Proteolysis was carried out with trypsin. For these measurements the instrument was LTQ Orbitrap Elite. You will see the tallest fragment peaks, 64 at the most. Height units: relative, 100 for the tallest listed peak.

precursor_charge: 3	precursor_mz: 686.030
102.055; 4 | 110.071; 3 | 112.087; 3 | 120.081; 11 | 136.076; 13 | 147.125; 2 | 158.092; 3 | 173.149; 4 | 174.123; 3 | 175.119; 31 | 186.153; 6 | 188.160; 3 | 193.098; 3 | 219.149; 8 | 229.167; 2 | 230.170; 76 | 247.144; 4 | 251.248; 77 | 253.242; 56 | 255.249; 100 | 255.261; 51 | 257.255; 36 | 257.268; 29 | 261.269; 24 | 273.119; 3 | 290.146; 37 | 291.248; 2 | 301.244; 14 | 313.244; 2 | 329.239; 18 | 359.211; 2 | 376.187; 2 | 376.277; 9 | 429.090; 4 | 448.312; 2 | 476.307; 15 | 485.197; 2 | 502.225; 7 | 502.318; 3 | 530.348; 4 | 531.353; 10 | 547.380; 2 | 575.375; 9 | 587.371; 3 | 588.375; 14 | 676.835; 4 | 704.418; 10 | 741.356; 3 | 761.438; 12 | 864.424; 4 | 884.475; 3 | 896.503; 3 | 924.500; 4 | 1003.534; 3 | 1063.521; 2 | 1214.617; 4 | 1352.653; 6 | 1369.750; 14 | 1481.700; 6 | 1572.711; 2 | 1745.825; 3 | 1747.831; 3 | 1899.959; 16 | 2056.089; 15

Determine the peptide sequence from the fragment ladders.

Precursor m/z = 686.030, charge = 3+, neutral mass = 2055.068 Da.

Beginning at water plus a proton (19.018), read the y ions from the C-terminus:
y1 175.119: +156.101 = R
y2 290.146: +115.027 = D
y4 502.225: +212.079 = a gap that may be D + P (this step gives no order)
y 1003.534: +501.309 = a gap, not read here
y 1352.653: +349.119 = a gap, not read here
y 1481.700: +129.047 = E
From the end of the y ladder to the whole peptide (MH+): 574.38 = a gap, not read here

The b-ion series, read from the N-terminus, with a start of 1.007 (one proton):
b1 329.239: +328.232 = V with the terminal +229.16
b2 476.307: +147.068 = F
b3 575.375: +99.068 = V
b4 704.418: +129.043 = E
b5 761.438: +57.020 = G
b6 924.500: +163.062 = Y

Given the precursor mass, the b ion at 924.500 and the y ion at 1003.534 break bonds that are 129.05 apart: E

Result: (+229.16)-VFVEGYE[gap 501.309][gap 212.079]DR, incomplete where a mass is shown.

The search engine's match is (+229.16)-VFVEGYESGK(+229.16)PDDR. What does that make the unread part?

501.309 Da is SGK(+229.16), whose residues add up to 501.311.
212.079 Da is PD, whose residues add up to 212.080.
The peptide's calculated mass is 2055.068 Da.

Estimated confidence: 99%
Interpreted peaks: intact tag (230.17), y2 (290.15), y1 (175.12), b1 (329.24), b2 (476.31), a1 (301.24), imm Y (136.08), b5 (761.44), imm F (120.08), b4 (704.42), b3 (575.38), y4 (502.23), y10 (1352.65), y11 (1481.70), imm E (102.06), y13^2 (864.42), b6 (924.50), y10^2 (676.84), imm R-17 (112.09), y2-17 (273.12), y1-17 (158.09), int(SGK(+229.16)) (502.32), y11^2 (741.36), a6 (896.50), y7 (1003.53), a3 (547.38), a2 (448.31), int(FVE) (376.19), y4-17 (485.20)